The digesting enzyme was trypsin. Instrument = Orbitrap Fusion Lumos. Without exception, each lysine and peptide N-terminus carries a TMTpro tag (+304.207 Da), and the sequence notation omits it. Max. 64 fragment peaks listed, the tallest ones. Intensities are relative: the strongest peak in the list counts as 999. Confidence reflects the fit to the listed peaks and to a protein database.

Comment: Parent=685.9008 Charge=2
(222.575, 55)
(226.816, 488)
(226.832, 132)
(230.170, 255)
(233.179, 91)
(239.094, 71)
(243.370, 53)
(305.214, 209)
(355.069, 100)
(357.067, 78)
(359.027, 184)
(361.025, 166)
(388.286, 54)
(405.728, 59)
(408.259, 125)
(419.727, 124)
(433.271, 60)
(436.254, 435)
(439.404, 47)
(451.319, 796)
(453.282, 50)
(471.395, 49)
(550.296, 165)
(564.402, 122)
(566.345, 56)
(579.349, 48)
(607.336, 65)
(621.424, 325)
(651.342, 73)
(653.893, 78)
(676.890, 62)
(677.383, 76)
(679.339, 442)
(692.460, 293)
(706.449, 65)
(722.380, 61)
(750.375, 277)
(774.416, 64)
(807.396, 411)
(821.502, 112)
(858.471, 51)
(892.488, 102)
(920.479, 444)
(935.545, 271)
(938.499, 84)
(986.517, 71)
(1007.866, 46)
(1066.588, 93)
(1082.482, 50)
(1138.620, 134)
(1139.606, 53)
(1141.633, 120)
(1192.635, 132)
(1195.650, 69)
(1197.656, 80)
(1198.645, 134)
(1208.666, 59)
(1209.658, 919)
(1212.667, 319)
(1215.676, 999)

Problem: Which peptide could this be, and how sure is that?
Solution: MNEAGIK [firm, 99%]

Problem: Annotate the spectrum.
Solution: 305.214 cleaved tag | 408.259 a1+ | 436.254 b1+ | 451.319 y1+ | 550.296 b2+ | 564.402 y2+ | 621.424 y3+ | 651.342 a3+ | 676.890 prec-H2O++ | 677.383 prec-NH3++ | 679.339 b3+ | 692.460 y4+ | 722.380 a4+ | 750.375 b4+ | 807.396 b5+ | 821.502 y5+ | 892.488 a6+ | 920.479 b6+ | 935.545 y6+

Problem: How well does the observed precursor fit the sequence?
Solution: From the calculated m/z, 685.9015, an error of -1.0 ppm follows.